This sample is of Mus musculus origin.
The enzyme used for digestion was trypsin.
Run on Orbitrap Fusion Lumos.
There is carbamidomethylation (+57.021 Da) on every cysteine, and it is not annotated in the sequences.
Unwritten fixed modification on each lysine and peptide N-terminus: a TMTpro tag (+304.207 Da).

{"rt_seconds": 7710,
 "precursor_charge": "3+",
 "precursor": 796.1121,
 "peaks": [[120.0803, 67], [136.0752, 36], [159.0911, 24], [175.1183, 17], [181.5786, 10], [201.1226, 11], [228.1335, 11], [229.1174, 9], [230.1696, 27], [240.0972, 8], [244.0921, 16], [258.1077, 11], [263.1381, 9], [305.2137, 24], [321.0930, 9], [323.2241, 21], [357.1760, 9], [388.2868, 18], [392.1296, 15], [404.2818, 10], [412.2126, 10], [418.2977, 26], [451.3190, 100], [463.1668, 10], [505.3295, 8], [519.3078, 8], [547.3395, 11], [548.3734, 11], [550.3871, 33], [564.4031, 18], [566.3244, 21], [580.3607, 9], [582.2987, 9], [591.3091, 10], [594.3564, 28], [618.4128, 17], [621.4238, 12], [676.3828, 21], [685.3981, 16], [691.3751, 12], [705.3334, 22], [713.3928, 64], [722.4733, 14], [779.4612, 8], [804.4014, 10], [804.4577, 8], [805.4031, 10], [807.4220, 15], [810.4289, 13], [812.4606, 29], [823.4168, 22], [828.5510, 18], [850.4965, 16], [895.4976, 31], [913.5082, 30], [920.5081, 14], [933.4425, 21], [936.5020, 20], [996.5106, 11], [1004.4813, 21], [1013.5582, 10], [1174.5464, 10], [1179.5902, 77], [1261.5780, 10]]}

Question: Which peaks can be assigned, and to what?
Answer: tag ion = 305.2137 | int. INE = 357.1760 | b1 = 418.2977 | y1 = 451.3190 | b2 = 547.3395 | y2 = 550.3871 | y3 = 621.4238 | b3 = 676.3828 | y4 = 722.4733 | b4-H2O = 805.4031 | b4 = 823.4168 | b5 = 936.5020 | b7 = 1179.5902

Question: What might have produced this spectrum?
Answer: LEEM(ox)INELAVAMTAVK
Estimated confidence: 98%
Runners-up: n/a

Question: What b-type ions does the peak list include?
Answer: b1, b2, b3, b4, b5 and b7.

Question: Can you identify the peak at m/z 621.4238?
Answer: m/z 621.4238 is identified as y3, representing the last 3 residues (AVK), charge 1+.